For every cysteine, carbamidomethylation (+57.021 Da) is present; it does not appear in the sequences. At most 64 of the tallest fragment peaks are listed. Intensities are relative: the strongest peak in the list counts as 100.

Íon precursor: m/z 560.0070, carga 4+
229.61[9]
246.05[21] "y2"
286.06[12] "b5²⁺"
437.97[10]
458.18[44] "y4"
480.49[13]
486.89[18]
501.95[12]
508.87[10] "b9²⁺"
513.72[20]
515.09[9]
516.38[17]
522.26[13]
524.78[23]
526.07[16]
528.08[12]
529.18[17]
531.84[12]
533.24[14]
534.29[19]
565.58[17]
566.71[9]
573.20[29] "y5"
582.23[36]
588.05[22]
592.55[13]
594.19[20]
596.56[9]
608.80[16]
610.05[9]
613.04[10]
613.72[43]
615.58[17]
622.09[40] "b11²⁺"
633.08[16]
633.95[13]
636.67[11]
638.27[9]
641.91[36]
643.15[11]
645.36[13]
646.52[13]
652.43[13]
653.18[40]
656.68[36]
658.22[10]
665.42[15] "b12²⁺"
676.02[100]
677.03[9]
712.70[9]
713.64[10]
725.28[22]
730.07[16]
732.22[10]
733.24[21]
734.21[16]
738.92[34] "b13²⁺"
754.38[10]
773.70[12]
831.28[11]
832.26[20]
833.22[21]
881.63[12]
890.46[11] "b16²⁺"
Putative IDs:
* DNFHGRTMGIISM[+15.9949]STDPDAR (confident, 98%)
Modified residues: oxidation on M13 | Elemental formula: C91H145N29O33S2 | Calculated mass: 2236.0001 Da | Precursor error: -0.5 ppm | Share of listed intensity explained: 18% | Bonds covered: 8 of 19 | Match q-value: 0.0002 | Protein: Ornithine aminotransferase car2 (car2, Q9P7L5) | Neutral mass: 2235.999 Da | Residues whose order the peaks leave open: D1-G5, R6-G9, S14-T15, P17-D18, A19-R20

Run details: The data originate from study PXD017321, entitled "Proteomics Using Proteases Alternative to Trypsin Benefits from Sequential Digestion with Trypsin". The specimen is from Schizosaccharomyces pombe OY26. Sample conditions: strain: oy26; material: whole cell lysate; extract: in-gel digest with AspN. enzyme=Asp-N. How were the spectra acquired? On LTQ Orbitrap Elite, using CID. Low-resolution MS/MS; allow 0.5 m/z on fragment masses.